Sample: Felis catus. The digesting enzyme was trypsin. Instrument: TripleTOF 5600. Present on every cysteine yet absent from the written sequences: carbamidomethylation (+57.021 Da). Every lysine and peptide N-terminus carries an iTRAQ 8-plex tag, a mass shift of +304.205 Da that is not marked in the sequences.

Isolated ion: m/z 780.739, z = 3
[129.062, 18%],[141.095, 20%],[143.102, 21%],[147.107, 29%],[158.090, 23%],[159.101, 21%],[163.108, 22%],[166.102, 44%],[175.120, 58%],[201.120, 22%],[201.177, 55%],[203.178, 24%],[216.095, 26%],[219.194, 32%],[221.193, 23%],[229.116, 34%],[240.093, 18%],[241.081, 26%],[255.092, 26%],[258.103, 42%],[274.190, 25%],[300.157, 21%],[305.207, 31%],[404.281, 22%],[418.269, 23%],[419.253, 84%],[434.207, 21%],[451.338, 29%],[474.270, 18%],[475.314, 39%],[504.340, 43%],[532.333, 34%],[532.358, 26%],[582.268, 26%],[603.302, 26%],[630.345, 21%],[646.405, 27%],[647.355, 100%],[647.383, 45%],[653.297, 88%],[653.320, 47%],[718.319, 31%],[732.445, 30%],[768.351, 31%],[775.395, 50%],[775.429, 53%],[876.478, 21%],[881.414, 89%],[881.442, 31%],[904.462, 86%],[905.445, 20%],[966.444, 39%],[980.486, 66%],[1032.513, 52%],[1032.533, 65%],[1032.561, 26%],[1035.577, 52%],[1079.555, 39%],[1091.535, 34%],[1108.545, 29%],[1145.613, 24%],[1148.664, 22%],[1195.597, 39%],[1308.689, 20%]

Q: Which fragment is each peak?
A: 647.355 = b3; 881.414 = y7; 653.297 = y5; 904.462 = b5; 419.253 = b1; 980.486 = y8; 1032.533 = b6; 175.120 = y1; 775.429 = b4; 504.340 = a2; 1195.597 = y10; 1091.535 = y9-NH3; 229.116 = int LD; 532.333 = b2; 1108.545 = y9; 216.095 = int SQ; 582.268 = y4; 1145.613 = b7; 158.090 = y1-NH3; 434.207 = y3-NH3; 300.157 = int LDA; 630.345 = b3-NH3

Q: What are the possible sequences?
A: NLDQEQLSQVLDAMFER (0.90)

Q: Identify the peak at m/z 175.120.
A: You are looking at y1 at m/z 175.120, which corresponds to the last residue (R), charge 1+.

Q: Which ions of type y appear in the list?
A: y1, y4, y5, y7, y8, y9 and y10.